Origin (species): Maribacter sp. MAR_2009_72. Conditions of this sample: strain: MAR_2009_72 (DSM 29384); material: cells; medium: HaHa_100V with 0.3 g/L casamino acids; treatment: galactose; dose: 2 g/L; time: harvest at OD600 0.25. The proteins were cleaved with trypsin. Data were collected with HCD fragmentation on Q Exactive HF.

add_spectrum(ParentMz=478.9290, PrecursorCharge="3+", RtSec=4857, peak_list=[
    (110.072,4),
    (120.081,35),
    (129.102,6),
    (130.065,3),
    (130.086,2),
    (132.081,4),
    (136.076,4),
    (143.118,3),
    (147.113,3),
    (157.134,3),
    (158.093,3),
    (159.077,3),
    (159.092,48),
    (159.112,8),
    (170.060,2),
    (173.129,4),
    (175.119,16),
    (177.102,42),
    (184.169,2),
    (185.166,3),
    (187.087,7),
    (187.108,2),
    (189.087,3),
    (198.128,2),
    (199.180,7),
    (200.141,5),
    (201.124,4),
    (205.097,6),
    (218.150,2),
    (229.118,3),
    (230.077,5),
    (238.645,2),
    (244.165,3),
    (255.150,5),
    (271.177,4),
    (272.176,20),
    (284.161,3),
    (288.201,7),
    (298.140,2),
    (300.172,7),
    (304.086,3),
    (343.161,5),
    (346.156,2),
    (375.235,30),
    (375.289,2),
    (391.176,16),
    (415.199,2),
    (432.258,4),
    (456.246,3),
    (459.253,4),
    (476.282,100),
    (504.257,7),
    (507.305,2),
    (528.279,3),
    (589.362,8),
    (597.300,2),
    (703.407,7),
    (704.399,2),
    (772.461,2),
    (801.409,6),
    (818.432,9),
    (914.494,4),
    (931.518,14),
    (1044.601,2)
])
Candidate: GFWILDNITSLR
Probability correct: 99%
Modifications: none; Mass error: -1.1 ppm; Neutral mass: 1433.765 Da
Fragment matches: 476.282 -> y4, 159.092 -> immonium W, 177.102 -> a2, 120.081 -> immonium F, 375.235 -> y3, 272.176 -> int WI-CO, 175.119 -> y1, 391.176 -> b3, 931.518 -> y8, 818.432 -> y7, 589.362 -> y5, 504.257 -> b4, 187.087 -> b2-H2O, 703.407 -> y6, 300.172 -> int WI, 288.201 -> y2, 205.097 -> b2, 801.409 -> y7-NH3, 230.077 -> int DN, 343.161 -> int LDN, 914.494 -> y8-NH3, 271.177 -> y2-NH3, 459.253 -> y4-NH3, 201.124 -> int SL, 173.129 -> int SL-CO, 189.087 -> int TS, 158.093 -> y1-NH3, 528.279 -> int WILD, 456.246 -> int ILDN, 229.118 -> int LD, 238.645 -> y4++, 1044.601 -> y9